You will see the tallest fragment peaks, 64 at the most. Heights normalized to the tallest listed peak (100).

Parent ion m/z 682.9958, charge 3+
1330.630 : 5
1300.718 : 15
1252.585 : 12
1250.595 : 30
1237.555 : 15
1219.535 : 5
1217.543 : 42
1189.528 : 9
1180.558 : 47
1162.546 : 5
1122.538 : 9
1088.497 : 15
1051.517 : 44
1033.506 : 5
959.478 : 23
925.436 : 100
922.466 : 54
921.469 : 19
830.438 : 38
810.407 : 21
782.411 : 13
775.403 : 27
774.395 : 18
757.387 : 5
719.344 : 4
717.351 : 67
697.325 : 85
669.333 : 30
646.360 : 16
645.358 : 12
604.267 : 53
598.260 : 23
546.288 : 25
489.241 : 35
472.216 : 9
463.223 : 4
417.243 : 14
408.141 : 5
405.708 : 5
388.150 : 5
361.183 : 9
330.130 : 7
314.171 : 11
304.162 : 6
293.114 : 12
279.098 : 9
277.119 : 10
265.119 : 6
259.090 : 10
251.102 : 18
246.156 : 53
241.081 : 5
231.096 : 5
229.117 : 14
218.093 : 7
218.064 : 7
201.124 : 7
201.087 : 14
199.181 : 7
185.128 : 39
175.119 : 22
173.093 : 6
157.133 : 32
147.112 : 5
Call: RAEDGS(-h2o)VIDYELIDQDAR - 45%; alternatively RAE(-h2o)DGSVIDYELIDQDAR - 20%; alternatively RAED(-h2o)GSVIDYELIDQDAR - 20%
The site of the modification is ambiguous.
Source protein: Annexin A2 (ANXA2, P07355)
Taxon: Homo sapiens
Fragment ions (first sequence): y(1) (175.119), y(2) (246.156), y(3) (361.183), y(4) (489.241), y(5) (604.267), y(6) (717.351), y(7) (830.438), y(8) (959.478), y(9) (1122.538), b(4) (472.216), b(5)^2 (265.119), b(6) (598.260), b(7) (697.325), b(8) (810.407), b(8)^2 (405.708), b(9) (925.436), b(9)^2 (463.223), b(10) (1088.497), b(11) (1217.543), b(12) (1330.630), a(7) (669.333), a(8) (782.411), internal AE-CO (173.093), internal AE (201.087), internal ID-CO (201.124), internal ID (229.117), internal DY-CO (251.102), internal DY (279.098), internal YE (293.114), internal DYE (408.141)

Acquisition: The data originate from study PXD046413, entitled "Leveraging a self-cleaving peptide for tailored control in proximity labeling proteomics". The sample under study is from Homo sapiens. Sample details: material: cells; extract: streptavidin pull-down of biotinylated proteins. The peptides come from proteins digested with trypsin. Data were collected on Q Exactive HF. Fragment peaks have been charge-reduced to 1+ wherever their charge could be determined.